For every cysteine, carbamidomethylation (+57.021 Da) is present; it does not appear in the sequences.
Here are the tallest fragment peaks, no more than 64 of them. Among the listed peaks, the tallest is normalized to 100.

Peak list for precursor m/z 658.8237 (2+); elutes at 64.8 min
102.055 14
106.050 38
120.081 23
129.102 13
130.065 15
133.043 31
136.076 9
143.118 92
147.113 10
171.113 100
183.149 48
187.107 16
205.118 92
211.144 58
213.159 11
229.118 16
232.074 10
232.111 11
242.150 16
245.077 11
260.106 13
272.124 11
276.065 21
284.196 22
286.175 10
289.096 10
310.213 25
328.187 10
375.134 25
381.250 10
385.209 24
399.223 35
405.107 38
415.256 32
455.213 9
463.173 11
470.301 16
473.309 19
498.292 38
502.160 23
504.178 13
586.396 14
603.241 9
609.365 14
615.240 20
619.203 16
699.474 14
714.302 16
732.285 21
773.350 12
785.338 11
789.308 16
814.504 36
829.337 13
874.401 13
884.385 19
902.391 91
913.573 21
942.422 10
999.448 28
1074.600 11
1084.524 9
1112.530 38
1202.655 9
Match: GILDVCDEPLVS (prob. 99%)
Mods: only the fixed ones
Explained intensity: 70%
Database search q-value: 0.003
Neutral mass: 1315.633 Da
Specificity: one end was not made by the enzyme
Ions assigned:
* 102.055 = imm. E
* 106.050 = y1
* 133.043 = imm. C(cam)
* 143.118 = a2
* 171.113 = b2
* 183.149 = int PL-CO
* 187.107 = y2-H2O
* 205.118 = y2
* 211.144 = int PL
* 213.159 = int LV
* 229.118 = int LD
* 232.111 = int VC-CO
* 245.077 = int DE
* 260.106 = int VC
* 276.065 = int CD
* 284.196 = b3
* 310.213 = int PLV
* 328.187 = int LDV
* 375.134 = int DVC
* 399.223 = b4
* 405.107 = int CDE
* 415.256 = y4
* 455.213 = int DEPL
* 470.301 = a5
* 498.292 = b5
* 502.160 = int CDEP
* 504.178 = int VCDE
* 773.350 = b7
* 874.401 = a8
* 884.385 = b8-H2O
* 902.391 = b8
* 999.448 = b9
* 1112.530 = b10

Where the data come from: Apoplastic fluid or o-chlorophenol-extracted culture medium proteins (or gel pieces) reduced with TCEP, alkylated, Lys-C/trypsin digested, C18 desalted; flagellin digests extracted without trypsin. Nano-LC C18, Q Exactive DDA, HCD top10. The sample was digested using trypsin. Instrument and fragmentation method: Q Exactive, HCD.